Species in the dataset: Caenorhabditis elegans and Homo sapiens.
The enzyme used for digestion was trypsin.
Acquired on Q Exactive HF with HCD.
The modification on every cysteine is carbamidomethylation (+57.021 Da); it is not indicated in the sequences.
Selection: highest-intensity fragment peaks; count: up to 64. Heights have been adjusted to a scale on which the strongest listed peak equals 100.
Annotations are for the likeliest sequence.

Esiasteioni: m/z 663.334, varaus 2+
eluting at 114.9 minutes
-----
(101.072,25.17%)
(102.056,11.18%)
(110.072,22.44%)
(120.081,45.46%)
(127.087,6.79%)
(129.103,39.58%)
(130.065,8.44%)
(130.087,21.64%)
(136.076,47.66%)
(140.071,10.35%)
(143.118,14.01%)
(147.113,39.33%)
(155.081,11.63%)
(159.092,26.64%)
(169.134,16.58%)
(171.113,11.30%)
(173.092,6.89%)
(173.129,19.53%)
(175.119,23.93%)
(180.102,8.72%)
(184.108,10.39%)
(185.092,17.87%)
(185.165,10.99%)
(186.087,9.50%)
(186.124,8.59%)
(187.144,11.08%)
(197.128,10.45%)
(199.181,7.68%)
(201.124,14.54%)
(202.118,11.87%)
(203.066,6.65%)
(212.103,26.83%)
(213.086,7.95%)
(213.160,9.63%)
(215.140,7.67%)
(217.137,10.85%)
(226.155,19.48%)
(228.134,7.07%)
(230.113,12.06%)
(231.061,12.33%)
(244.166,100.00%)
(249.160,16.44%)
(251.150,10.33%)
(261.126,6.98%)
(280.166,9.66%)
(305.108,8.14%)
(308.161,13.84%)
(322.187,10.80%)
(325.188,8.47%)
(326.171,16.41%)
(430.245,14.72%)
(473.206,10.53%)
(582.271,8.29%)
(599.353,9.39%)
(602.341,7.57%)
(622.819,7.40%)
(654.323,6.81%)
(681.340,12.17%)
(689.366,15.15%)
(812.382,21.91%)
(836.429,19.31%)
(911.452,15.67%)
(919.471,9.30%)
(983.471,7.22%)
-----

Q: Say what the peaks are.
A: y1 147.113, y2 244.166, y3 430.245, y6 689.366, y7 836.429, y8 983.471, b2 230.113, y1-H2O 129.103, y1-NH3 130.087, y2-H2O 226.155, y8-CH4SO 919.471, b2-H2O 212.103, b2-NH3 213.086, b3-H2O 325.188, b3-NH3 326.171, b4-NH3 473.206, a1 101.072, a2 202.118, precursor-H2O^2 654.323, internal-AT-H2O 155.081, internal-AT 173.092, internal-TL-CO 187.144, internal-TL-H2O 197.128, internal-TL 215.140, internal-LM(ox) 261.126, F immonium 120.081, W immonium 159.092

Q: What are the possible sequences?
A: QTLM(ox)FSATWPK (prob. 99%)
Probable co-eluting peptide: DDGQVMVMEFR (2+), giving y1 175.119, b2 231.061, y2 322.187, y4 582.271, y5 681.340, y6 812.382, y7 911.452